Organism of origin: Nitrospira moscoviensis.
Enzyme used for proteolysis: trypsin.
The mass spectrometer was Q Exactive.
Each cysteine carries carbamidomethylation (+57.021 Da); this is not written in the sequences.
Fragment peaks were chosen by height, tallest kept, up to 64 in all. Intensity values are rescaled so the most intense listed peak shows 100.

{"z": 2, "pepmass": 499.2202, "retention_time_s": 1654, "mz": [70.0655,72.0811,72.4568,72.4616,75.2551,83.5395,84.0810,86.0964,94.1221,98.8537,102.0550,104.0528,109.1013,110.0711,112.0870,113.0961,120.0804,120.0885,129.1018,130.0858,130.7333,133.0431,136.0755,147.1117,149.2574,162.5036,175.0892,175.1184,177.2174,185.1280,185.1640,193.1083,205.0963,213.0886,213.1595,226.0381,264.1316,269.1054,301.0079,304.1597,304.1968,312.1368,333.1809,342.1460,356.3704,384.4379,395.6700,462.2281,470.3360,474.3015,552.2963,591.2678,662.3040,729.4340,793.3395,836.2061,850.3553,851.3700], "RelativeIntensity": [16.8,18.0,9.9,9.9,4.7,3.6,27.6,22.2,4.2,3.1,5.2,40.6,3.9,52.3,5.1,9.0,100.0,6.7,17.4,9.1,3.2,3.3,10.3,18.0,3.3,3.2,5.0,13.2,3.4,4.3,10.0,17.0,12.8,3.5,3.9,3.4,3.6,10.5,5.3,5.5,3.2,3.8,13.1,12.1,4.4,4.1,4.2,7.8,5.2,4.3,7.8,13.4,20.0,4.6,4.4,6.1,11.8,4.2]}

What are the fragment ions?
  102.06 Imm-E
  104.05 Imm-M
  112.09 Imm-R-NH3
  120.08 Imm-F
  175.12 y1
  205.10 b2
  333.18 y3
  462.23 y4
  591.27 y5
  662.30 y6
  793.34 y7
  850.36 y8

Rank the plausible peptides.
FGMAEETGR
Posterior probability: 0.99

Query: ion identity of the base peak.
m/z 120.0804 = Imm-F; the immonium ion of phenylalanine.

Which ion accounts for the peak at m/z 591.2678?
That's y5 at m/z 591.2678, in other words the last 5 residues (EETGR), charge 1+.

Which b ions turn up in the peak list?
b2.